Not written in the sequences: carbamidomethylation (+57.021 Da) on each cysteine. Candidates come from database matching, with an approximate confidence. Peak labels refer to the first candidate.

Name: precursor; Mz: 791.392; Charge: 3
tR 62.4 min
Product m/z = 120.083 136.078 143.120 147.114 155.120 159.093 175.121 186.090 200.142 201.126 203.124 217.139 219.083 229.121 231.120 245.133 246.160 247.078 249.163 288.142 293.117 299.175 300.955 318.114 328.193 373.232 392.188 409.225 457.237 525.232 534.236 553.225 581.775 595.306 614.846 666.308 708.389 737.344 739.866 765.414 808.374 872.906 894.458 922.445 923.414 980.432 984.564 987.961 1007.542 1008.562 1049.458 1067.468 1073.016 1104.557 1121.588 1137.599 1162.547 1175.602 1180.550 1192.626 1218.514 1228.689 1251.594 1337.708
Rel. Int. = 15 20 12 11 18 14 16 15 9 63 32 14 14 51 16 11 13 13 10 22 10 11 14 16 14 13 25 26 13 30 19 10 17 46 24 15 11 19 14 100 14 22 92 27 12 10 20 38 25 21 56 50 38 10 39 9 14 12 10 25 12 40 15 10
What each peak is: 136.078 [immonium Y], 159.093 [immonium W], 175.121 [y1], 186.090 [internal AN], 201.126 [internal SI], 246.160 [y2], 299.175 [internal IAN], 409.225 [y3], 525.232 [b11-H2O(2+)], 534.236 [b11(2+)], 553.225 [b5], 581.775 [b12-H2O(2+)], 595.306 [y4], 666.308 [b6], 708.389 [y5], 737.344 [b7], 739.866 [b15(2+)], 765.414 [y6], 894.458 [y7], 923.414 [b9], 980.432 [b10], 1007.542 [y8], 1049.458 [b11-H2O], 1067.468 [b11], 1104.557 [y9-NH3], 1121.588 [y9], 1162.547 [b12-H2O], 1175.602 [y10-NH3], 1180.550 [b12], 1192.626 [y10], 1251.594 [b13]
Sequence: N(deam)GWGHIAADGSIANLEGLWYAR - 95%
Mods: deamidation on N1
Elemental formula: C107H154N30O32
Matched intensity: 57%
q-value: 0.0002
Measured neutral mass: 2371.154 Da

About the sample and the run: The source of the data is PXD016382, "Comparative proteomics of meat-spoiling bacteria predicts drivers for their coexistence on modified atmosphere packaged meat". Sample conditions: material: bacterial cells; medium: meat simulation medium; time: exponential growth phase. Digestion enzyme: trypsin. The measurements used Q Exactive HF-X as the mass spectrometer and HCD for fragmentation.